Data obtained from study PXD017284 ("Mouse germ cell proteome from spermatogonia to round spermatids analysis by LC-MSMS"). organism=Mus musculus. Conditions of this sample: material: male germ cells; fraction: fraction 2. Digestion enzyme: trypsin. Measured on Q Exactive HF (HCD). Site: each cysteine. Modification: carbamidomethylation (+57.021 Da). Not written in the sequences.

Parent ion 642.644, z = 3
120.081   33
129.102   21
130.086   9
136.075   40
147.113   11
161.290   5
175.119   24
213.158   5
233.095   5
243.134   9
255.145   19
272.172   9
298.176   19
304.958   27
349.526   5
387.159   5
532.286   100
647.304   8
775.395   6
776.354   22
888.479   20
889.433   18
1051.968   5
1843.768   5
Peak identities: y(1) 175.12 | y(2) 272.17 | y(4) 532.29 | y(6) 776.35 | y(7) 889.43 | b(5) 647.30 | y(2)-NH3 255.15 | b(3)-H2O 387.16 | int. EL 243.13 | immonium F 120.08 | immonium Y 136.08
First choice: QFEELYNLIEDPYPR - very likely, 90%
Elemental formula: C89H128N20O28
Share of listed intensity explained: 67%
Backbone bonds with an ion: 6 of 14
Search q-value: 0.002
From protein: Condensin-2 complex subunit G2 (Ncapg2, Q6DFV1)
Protein's organism: Mus musculus
Stretches of unproven order: Q1-L5, Y6-L8, E10-D11, P12-Y13